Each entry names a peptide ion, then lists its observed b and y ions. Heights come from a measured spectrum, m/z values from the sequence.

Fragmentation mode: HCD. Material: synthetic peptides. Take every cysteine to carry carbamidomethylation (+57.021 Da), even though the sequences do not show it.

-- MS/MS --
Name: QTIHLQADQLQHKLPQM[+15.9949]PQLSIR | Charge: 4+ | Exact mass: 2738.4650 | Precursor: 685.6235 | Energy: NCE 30
mz	abundance	ion
175.119	693	y1
230.114	500	b2
343.198	381	b3
357.219	2749	y6^2+
375.235	757	y3
430.737	410	y7^2+
480.257	187	b4
488.319	1605	y4
488.610	169	y12^3+
518.265	549	b9^2+
543.292	1064	y9^2+
584.657	651	b15^3+
593.341	241	b5
599.834	229	y10^2+
611.677	427	y15^3+
616.378	1116	y5
650.019	881	y16^3+
663.882	506	y11^2+
676.355	984	b17^3+
707.365	186	b12^2+
708.705	211	b18^3+
713.430	10000	y6
732.411	1309	y12^2+
751.392	195	b19^3+
754.079	183	y19^3+
796.440	1243	y13^2+
799.766	751	y20^3+
827.955	399	b14^2+
837.460	467	y21^3+
852.983	401	y14^2+
860.466	853	y7
907.463	2386	b8
1035.522	538	b9
1085.577	1086	y9
1198.661	227	y10

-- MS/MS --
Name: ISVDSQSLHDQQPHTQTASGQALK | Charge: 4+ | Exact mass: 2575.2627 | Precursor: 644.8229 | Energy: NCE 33
mz	abundance	ion
147.113	7070	y1
201.123	7920	b2
260.197	2225	y2
331.234	1891	y3
582.955	1080	y16^3+
619.828	3796	y12^2+
649.661	904	y18^3+
718.344	1550	b13^2+
721.358	7217	y20^3+
759.700	7510	y21^3+
775.431	1343	y8
792.723	7280	y22^3+
805.400	3137	y15^2+
821.733	10000	y23^3+
873.930	6260	y16^2+
903.489	1287	y9
930.472	1289	y17^2+
973.988	2876	y18^2+
1004.537	2568	y10
1059.496	1956	b20^2+
1139.046	1501	y21^2+
1238.649	2788	y12

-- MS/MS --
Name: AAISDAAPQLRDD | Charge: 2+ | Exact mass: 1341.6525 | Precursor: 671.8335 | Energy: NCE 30
mz	abundance	ion
134.045	31	y1
143.081	779	b2
249.072	52	y2
256.166	1357	b3
343.198	732	b4
372.188	524	y6^2+
405.173	936	y3
407.706	77	y7^2+
458.225	781	b5
500.738	25	y9^2+
518.257	482	y4
529.262	816	b6
544.254	99	y10^2+
600.299	558	b7
600.796	137	y11^2+
646.315	257	y5
743.368	10000	y6
814.405	3140	y7
825.410	33	b9
885.442	2522	y8
938.494	32	b10
1000.469	1848	y9
1087.501	4695	y10
1094.595	38	b11
1200.585	344	y11
1271.623	26	y12

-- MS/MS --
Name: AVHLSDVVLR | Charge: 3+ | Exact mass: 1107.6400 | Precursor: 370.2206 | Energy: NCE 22
mz	abundance	ion
144.605	81	y2^2+
171.113	83	b2
175.119	1095	y1
194.139	1208	y3^2+
243.674	359	y4^2+
254.648	102	b5^2+
288.203	7915	y2
301.187	9	y5^2+
308.172	874	b3
312.161	909	b6^2+
361.695	185	b7^2+
387.271	10000	y3
411.229	24	b8^2+
421.256	658	b4
469.775	332	y8^2+
486.340	755	y4
508.288	387	b5
519.309	163	y9^2+
601.367	225	y5
623.315	5361	b6
688.399	75	y6
722.383	2424	b7
801.483	60	y7
821.452	69	b8